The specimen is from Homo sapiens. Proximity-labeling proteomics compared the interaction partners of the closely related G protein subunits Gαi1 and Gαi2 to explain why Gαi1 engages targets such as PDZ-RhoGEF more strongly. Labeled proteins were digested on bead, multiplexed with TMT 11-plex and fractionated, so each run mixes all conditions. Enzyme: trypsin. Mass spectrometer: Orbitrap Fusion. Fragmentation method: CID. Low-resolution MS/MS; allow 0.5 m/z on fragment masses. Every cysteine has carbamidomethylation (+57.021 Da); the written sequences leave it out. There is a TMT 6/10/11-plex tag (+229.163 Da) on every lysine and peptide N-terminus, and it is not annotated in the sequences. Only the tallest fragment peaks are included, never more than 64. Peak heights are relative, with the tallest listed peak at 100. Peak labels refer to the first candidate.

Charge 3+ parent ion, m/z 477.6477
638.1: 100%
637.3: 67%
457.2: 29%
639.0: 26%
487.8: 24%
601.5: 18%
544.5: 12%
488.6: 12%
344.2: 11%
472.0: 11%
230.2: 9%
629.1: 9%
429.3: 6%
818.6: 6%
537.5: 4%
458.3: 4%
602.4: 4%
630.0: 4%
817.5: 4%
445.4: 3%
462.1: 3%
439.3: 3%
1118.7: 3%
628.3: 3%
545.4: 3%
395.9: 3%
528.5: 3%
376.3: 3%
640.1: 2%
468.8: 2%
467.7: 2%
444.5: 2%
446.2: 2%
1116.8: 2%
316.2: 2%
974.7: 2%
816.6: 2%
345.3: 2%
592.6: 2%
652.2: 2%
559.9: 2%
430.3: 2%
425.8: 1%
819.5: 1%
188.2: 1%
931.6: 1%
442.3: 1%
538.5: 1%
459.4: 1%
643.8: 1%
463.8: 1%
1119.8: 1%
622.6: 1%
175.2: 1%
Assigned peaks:
| m/z | ion |
|---|---|
| 376.3 | y_1 +K |
| 974.7 | y_5 |
| 487.8 | y_5++ |
| 544.5 | y_6++ +L |
| 344.2 | b_1 +N |
| 457.2 | b_2 +L |
| 528.5 | b_6++ |
| 445.4 | y_2-H2O |
| 439.3 | b_2-H2O |
| 429.3 | a_2 |
| 472.0 | prec-H2O+++ |
| 458.3 | b_2 M+1 |
Top candidate: NLGPKSK
Estimated probability: 45%
Next best: NLPSGKK, probability 30%
Different peptides fit this precursor.
Precursor neutral mass: 1429.921 Da